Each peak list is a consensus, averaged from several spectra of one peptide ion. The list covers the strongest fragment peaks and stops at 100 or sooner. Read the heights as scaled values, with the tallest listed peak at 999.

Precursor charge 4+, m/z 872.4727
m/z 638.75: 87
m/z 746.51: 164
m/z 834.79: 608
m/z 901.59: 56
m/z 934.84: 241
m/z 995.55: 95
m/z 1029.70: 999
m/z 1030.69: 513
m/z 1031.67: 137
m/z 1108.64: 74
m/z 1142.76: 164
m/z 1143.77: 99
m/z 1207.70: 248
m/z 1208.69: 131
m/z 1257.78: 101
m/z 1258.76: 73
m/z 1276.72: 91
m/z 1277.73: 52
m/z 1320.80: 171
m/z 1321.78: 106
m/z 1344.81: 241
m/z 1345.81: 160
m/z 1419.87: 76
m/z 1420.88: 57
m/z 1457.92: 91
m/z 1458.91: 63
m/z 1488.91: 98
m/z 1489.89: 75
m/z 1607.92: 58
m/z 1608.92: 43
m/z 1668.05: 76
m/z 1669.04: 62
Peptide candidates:
- IVLAASGVDHDELVSIAEPLLSDIPSVSGTTRPK (prob. 90%)
Chemical formula: C153H256N40O52 | Matched intensity: 86% | Stretches of unproven order: I1-E12, S15-I16, A17-E18, P19-L20, P25-V27, S28-K34
Peak assignments:
ion	m/z
y7	746.51
y10	1029.70
y11	1142.76
y12	1257.78
y13	1344.81
y14	1457.92
y16	1668.05
y16^2	834.79
y18^2	934.84
b12	1207.70
b13	1320.80
b14	1419.87
b15-H2O	1488.91
b18-H2O^2	901.59
y10+i	1030.69
y11+i	1143.77
b12+i	1208.69
y12+i	1258.76
y13+i	1345.81
b14+i	1420.88
y14+i	1458.91
b15-H2O+i	1489.89
y16+i	1669.04

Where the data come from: Organism(s): Zea mays. Fragmentation by HCD. Expect fragment mass errors of up to 0.5 m/z.